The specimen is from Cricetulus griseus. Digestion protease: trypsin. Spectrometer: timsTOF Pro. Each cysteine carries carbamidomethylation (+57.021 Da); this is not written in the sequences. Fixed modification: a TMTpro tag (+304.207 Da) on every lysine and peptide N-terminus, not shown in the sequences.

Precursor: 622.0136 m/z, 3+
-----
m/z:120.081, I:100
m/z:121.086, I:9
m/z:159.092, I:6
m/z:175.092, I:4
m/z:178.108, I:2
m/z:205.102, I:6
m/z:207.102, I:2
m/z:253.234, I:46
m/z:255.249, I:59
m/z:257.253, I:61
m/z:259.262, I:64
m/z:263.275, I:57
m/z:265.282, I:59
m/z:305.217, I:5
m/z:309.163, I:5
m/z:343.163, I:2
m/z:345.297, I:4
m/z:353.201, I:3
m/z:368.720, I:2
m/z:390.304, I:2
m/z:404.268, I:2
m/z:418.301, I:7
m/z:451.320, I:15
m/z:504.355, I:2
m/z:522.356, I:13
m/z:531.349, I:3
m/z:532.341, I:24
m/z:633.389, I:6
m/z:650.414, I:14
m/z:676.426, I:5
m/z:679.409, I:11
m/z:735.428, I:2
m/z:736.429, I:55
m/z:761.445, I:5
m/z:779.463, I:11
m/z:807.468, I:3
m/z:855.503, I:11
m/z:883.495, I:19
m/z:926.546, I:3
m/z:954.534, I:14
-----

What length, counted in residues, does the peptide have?
11 residues in total.

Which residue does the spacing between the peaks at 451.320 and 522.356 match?
A gap of 71.036 fits alanine (A), residue mass 71.037.

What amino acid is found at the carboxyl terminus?
Lysine, symbol K.

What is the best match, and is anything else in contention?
{"LNFGFAMEQAK": "99%"}

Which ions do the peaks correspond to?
{"120.081": "imm F", "121.086": "imm F 13C", "390.304": "a(1)", "418.301": "b(1)", "451.320": "y(1)", "522.356": "y(2)", "532.341": "b(2)", "633.389": "y(3)-NH3", "650.414": "y(3)", "679.409": "b(3)", "736.429": "b(4)", "761.445": "y(4)-H2O", "779.463": "y(4)", "855.503": "a(5)", "883.495": "b(5)", "926.546": "a(6)", "954.534": "b(6)"}

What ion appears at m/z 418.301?
m/z 418.301 is b(1): the first residue (L), charge 1+.

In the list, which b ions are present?
b1, b2, b3, b4, b5 and b6.